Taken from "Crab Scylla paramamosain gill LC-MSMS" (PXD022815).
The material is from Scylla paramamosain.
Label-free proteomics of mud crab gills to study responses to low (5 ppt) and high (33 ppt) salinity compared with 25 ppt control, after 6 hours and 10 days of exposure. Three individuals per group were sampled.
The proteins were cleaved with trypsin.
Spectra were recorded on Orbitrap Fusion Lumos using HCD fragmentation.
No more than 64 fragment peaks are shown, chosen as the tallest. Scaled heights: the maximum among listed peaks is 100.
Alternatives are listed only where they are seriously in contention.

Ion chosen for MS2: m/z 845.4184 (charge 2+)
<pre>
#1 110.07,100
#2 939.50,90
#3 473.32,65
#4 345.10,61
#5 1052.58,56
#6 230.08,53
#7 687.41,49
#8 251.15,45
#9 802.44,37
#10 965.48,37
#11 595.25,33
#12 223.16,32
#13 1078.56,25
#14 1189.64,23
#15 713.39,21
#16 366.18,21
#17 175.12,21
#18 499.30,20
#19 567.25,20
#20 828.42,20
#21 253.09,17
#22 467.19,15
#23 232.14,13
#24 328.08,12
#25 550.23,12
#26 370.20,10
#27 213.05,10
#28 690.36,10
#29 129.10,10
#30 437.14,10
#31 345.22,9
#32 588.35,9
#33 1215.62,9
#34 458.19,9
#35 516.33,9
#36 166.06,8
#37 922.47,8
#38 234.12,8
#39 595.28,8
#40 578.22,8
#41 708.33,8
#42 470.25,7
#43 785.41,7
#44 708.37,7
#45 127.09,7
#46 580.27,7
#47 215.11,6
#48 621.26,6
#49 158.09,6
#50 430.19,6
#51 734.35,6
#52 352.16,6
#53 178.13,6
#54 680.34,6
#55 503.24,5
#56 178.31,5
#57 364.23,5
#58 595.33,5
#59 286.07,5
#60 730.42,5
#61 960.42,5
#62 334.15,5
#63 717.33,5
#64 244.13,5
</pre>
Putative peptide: unidentified